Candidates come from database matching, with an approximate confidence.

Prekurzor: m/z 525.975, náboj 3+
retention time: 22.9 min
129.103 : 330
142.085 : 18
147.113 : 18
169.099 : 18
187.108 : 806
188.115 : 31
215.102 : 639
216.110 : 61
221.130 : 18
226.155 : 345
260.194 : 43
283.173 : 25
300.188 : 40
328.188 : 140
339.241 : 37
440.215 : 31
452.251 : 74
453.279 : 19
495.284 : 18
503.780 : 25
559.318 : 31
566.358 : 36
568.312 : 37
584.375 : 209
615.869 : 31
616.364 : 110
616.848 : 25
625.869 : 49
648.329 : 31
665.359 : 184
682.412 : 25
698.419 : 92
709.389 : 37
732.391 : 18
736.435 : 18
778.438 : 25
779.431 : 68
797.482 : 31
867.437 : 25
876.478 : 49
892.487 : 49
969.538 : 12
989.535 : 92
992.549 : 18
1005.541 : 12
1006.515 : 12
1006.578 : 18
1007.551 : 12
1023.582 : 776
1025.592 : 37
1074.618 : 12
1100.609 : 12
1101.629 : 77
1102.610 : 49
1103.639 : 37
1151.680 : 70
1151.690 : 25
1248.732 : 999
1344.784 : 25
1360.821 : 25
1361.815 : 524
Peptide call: DVIPKPEVNPNLKI [near certain]
Elemental formula: C72H122N18O21 | Theoretical neutral mass: 1574.9032 Da | Intensity explained: 79% | Backbone bonds with an ion: 8 of 13 | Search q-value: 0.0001 | Order not shown by the fragments: D1-V2, P6-E7, P10-L12, K13-I14
Interpreted peaks: 187.11 [a2], 215.10 [b2], 226.16 [int PK], 260.19 [y2], 300.19 [a3], 328.19 [b3], 339.24 [int IPK], 440.22 [int PEVN], 452.25 [int PKPE], 453.28 [int PNLK], 503.78 [y9-NH3²⁺], 584.38 [y5], 615.87 [y11-H2O²⁺], 616.36 [y11-NH3²⁺], 665.36 [int PKPEVN], 698.42 [y6], 779.43 [b7], 797.48 [y7], 992.55 [b9], 1023.58 [y9], 1151.68 [y10], 1248.73 [y11], 1344.78 [y12-NH3], 1361.82 [y12]

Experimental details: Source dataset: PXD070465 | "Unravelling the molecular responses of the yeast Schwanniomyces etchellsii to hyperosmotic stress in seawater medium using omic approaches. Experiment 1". Conditions of this sample: organism: Schwanniomyces etchellsii; strain: CECT 11406; material: yeast cells. The proteins had been digested by trypsin. Instrument for these spectra: TripleTOF 6600+.